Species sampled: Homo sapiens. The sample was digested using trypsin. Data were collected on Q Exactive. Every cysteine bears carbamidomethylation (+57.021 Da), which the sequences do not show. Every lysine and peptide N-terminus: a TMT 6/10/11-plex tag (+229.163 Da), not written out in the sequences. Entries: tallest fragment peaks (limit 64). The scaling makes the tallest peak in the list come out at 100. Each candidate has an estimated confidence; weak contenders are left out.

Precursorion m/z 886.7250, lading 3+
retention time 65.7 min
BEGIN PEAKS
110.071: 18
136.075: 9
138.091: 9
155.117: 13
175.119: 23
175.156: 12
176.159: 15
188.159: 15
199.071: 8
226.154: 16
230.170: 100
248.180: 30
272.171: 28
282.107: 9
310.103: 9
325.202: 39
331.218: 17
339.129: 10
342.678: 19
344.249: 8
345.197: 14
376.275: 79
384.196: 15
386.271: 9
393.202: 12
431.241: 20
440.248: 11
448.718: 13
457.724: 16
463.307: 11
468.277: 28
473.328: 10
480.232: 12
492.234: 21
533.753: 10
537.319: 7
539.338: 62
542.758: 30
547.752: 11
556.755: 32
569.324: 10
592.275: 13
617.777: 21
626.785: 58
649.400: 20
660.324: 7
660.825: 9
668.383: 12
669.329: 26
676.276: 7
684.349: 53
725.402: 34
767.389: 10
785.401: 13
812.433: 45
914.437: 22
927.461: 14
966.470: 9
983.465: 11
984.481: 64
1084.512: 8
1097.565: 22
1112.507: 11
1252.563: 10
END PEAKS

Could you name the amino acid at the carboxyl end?
Lysine (K).

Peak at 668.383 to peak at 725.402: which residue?
Here the gap is 57.019, a match for glycine (G) with its residue mass of 57.021.

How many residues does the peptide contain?
A total of 19 residues.

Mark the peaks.
230.170 intact tag, 376.275 y1, 984.481 y7, 539.338 y2, 684.349 b4, 812.433 y5, 725.402 y4, 556.755 b8-H3PO4++, 468.277 b2, 914.437 b6, 1097.565 y8, 492.234 b7-H3PO4++, 342.678 b4++, 110.071 imm H, 331.218 b1, 457.724 b6++, 384.196 b5-H2O++, 927.461 y6, 448.718 b6-H2O++, 592.275 b9-H3PO4++, 785.401 b5, 393.202 b5++, 668.383 y3, 983.465 b7-H3PO4, 1112.507 b8-H3PO4, 569.324 b3, 767.389 b5-H2O, 966.470 y7-H2O, 136.075 imm Y

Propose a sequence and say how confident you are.
THTDTES(ph)EAS(ph)ILGDSGEYK
Estimated confidence: 0.99

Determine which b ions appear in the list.
b1, b2, b3, b4, b5 and b6.